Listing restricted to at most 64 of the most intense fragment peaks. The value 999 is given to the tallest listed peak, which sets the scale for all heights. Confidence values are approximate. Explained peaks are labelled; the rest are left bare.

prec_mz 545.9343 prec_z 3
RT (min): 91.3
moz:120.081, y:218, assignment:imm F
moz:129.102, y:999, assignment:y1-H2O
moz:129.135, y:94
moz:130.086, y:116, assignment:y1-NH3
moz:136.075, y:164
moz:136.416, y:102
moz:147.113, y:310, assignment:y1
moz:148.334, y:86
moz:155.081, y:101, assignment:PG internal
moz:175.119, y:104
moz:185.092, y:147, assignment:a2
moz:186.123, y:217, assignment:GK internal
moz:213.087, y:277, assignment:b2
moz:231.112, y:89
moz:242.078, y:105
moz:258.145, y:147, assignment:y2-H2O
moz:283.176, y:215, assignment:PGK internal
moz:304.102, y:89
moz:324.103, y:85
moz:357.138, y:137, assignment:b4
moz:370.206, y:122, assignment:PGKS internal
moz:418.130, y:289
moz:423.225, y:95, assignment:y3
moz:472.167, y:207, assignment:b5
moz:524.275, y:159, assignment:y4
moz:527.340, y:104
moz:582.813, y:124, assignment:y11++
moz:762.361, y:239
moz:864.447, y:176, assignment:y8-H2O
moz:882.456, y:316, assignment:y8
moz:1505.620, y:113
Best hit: PDGSDPGKSGTLTFEK, probability 90%
Mods: none; Formula: C70H110N18O27; Calculated mass: 1634.7788 Da; Matched intensity: 71%; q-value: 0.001; Source protein: chitinase (AFUA_3G07160, A4D9F7); Residues: 271-286; Neutral mass: 1634.781 Da; Termini: one end was not made by the enzyme; Stretches of unproven order: P1-D2, G3-S4, P6-K8, S9-L12, F14-E15

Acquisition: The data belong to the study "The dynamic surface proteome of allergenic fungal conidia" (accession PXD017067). Sample conditions: strain: CEA10; material: resting conidia. Protease used: trypsin. Recorded on Q Exactive.